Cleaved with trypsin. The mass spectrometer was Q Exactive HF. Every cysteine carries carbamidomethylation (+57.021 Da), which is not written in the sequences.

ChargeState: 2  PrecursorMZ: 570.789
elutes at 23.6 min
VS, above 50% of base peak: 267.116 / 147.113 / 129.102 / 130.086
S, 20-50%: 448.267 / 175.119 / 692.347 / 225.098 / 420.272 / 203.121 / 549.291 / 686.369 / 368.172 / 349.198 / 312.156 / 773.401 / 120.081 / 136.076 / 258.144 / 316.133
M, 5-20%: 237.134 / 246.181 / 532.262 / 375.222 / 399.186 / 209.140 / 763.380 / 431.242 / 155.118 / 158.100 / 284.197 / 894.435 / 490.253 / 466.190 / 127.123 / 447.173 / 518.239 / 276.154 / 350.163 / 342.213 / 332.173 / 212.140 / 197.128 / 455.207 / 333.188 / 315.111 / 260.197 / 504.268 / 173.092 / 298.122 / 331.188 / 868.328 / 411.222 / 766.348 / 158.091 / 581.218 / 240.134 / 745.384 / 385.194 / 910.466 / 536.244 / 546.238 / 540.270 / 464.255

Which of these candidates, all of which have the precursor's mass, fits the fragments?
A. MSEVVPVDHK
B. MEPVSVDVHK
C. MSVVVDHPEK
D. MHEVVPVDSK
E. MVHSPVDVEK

Choice E (MVHSPVDVEK).

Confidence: 0.99
Matched peaks:
147.113 → y1
129.102 → y1-18
130.086 → y1-17
203.121 → a2
686.369 → y6
368.172 → b3
312.156 → internal PVD
773.401 → y7
258.144 → y2-18
375.222 → y3
399.186 → internal SPVD
490.253 → y4
276.154 → y2
350.163 → b3-18
455.207 → b4
411.222 → internal PVDV
766.348 → b7
910.466 → y8